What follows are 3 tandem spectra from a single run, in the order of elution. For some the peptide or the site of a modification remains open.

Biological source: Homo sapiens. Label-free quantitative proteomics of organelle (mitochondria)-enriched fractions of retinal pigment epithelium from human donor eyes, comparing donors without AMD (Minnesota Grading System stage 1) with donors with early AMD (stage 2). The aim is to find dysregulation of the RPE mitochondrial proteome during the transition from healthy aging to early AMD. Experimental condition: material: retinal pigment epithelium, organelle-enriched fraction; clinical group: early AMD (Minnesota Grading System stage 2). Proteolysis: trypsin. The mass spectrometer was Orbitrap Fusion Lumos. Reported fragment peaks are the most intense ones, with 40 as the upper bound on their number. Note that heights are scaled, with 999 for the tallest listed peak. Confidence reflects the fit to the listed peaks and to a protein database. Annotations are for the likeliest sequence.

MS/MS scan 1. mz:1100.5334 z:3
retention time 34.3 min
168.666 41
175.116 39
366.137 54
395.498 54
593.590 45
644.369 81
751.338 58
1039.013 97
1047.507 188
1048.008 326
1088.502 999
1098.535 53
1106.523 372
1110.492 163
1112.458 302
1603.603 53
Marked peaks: none made
Proposed sequence: none found
Precursor neutral mass: 3298.578 Da

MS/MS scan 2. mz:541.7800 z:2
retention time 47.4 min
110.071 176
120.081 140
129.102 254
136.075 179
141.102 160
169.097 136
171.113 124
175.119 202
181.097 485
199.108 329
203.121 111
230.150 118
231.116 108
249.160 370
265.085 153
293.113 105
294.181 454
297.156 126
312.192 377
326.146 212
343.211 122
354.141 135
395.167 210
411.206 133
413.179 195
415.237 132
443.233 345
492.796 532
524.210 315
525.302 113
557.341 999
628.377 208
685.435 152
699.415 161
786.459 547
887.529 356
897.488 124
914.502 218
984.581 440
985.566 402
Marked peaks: none made
Proposed sequence: unidentified
Precursor neutral mass: 1081.545 Da

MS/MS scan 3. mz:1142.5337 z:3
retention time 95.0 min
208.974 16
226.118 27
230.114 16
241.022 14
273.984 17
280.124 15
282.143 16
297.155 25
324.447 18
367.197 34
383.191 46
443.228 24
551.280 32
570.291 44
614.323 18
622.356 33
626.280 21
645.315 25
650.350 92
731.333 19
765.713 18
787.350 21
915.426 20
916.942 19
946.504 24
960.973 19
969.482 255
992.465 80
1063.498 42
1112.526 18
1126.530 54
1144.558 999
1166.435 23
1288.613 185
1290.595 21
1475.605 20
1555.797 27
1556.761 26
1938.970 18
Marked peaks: none made
Proposed sequence: none found
Precursor neutral mass: 3424.579 Da